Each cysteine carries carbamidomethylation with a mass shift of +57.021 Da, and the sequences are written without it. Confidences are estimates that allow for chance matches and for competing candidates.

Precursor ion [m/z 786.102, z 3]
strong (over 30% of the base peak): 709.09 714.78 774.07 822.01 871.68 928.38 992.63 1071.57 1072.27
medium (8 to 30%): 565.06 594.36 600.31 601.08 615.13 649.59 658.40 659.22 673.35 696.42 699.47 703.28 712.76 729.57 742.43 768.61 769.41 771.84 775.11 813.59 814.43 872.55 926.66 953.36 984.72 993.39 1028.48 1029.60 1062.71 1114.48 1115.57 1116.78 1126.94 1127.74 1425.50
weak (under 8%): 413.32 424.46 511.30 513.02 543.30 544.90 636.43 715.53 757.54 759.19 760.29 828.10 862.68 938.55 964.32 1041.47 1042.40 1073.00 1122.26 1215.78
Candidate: LTSAELVTLLQYHALPQYAPK
How sure: confident
Mods: none | Chemical formula: C110H174N26O31 | Theoretical neutral mass: 2355.2838 Da | Cleavages seen: 10 of 20 | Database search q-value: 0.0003 | Organism: Oryza sativa
Peak assignments: y10++ (594.36); b6 (615.13); y11++ (658.40); b7-H2O (696.42); y6 (703.28); y12++ or y19+++ (714.78); y13++ (771.84); y14++ (822.01); y15++ (871.68); b9 or y16++ (928.38); y17++ (992.63); y18++ (1028.48); b10 (1041.47); b10 isotope (1042.40); y19-H2O++ (1062.71); y19++ (1071.57); y20++ (1122.26)

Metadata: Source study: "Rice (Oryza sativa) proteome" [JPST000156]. The sample was prepared from Oryza sativa. Peptides were produced with trypsin as the protease. Measured on LTQ Orbitrap. Fragment m/z values are accurate only to about 0.5.